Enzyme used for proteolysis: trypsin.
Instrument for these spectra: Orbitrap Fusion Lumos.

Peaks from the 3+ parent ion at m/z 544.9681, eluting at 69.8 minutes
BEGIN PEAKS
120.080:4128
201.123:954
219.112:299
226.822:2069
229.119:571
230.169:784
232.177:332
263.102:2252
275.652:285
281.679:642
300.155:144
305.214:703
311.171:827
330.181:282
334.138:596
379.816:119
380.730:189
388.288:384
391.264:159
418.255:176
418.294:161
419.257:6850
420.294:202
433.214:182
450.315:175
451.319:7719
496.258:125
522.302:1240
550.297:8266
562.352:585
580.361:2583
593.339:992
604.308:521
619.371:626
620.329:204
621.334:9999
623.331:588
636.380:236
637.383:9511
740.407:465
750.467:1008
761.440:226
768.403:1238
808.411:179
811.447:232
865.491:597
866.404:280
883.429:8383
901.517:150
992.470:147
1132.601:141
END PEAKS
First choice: (+304.21)-NMAFDLGEK(+304.21)
Conf.: almost certain
Modified residues: a TMTpro tag on the N-terminus and a TMTpro tag on K9; Molecular formula: C60[13C]14H119N13[15N]4O21S; Backbone bonds with an ion: 8 of 8; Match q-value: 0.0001; Order taken from the database: none
Ions assigned:
- 621.33: b_3
- 637.38: y_3
- 883.43: b_5
- 550.30: b_2
- 451.32: y_1
- 419.26: b_1
- 120.08: imm. F
- 580.36: y_2
- 263.10: int FD
- 522.30: a_2
- 768.40: b_4
- 750.47: y_4
- 593.34: a_3
- 201.12: int DL-CO
- 305.21: whole tag
- 281.68: y_2-H2O^2+
- 619.37: y_3-H2O
- 865.49: y_5
- 334.14: int AFD
- 562.35: y_2-H2O
- 229.12: int DL
- 604.31: b_3-NH3
- 740.41: a_4
- 219.11: int AF
- 866.40: b_5-NH3
- 391.26: a_1
- 300.16: int LGE